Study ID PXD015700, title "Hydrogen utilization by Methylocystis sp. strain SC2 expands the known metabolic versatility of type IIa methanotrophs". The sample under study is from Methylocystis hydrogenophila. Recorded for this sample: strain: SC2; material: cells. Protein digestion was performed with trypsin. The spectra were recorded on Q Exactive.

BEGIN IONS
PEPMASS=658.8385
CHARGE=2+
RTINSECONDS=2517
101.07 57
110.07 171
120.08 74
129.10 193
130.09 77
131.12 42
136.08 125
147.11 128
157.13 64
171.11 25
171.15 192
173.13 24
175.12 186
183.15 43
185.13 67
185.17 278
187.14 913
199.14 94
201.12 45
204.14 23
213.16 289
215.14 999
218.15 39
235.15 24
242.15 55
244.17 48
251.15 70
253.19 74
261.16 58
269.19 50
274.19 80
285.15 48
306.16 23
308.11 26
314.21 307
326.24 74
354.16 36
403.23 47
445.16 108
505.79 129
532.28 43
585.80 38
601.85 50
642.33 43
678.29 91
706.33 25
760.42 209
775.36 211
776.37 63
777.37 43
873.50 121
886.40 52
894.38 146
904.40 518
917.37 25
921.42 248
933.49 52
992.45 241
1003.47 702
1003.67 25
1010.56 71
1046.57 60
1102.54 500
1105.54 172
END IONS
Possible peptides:
  TLVVEDQEEVR (confident)
Calculated monoisotopic mass: 1315.6620 Da
Precursor error: +0.4 ppm
Share of listed intensity explained: 59%
Cleavages seen: 7 of 10
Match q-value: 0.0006
Fragment assignments: 101.07 is imm(Q), 171.15 is VV-CO internal, 175.12 is y1, 185.17 is LV-CO internal, 187.14 is a2, 199.14 is VV internal, 213.16 is LV internal, 215.14 is b2, 274.19 is y2, 314.21 is b3, 403.23 is y3, 775.36 is y6, 886.40 is y7-H2O, 904.40 is y7, 1003.47 is y8, 1102.54 is y9